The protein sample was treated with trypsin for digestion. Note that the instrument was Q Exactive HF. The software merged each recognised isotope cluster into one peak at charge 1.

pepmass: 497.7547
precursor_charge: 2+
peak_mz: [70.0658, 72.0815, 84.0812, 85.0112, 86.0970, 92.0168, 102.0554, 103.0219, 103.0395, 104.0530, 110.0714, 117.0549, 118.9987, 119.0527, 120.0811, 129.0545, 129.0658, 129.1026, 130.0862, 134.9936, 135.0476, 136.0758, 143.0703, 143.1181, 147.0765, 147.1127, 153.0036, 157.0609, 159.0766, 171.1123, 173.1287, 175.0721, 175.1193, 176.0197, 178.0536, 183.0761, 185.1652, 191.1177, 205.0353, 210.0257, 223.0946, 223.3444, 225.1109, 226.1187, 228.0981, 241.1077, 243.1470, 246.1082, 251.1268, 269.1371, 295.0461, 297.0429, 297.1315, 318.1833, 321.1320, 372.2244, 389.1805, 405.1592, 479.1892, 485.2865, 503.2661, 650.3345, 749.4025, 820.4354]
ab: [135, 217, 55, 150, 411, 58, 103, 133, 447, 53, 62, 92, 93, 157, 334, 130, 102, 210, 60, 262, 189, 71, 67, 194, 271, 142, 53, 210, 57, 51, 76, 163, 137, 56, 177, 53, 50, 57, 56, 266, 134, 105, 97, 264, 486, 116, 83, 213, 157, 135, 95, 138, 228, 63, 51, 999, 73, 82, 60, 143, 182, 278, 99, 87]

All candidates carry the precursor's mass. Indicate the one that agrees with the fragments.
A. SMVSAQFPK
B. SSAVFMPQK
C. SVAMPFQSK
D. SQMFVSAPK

B, peptide SSAVFMPQK.

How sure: very high
Labelled peaks: 147.11 -> y1, 372.22 -> y3, 503.27 -> y4, 650.33 -> y5, 749.40 -> y6, 820.44 -> y7, 175.07 -> b2, 246.11 -> b3, 129.10 -> y1-H2O, 130.09 -> y1-NH3, 157.06 -> b2-H2O, 228.10 -> b3-H2O, 147.08 -> a2, 318.18 -> AVF internal, 70.07 -> imm. P, 72.08 -> imm. V, 84.08 -> imm. K-NH3, 104.05 -> imm. M, 120.08 -> imm. F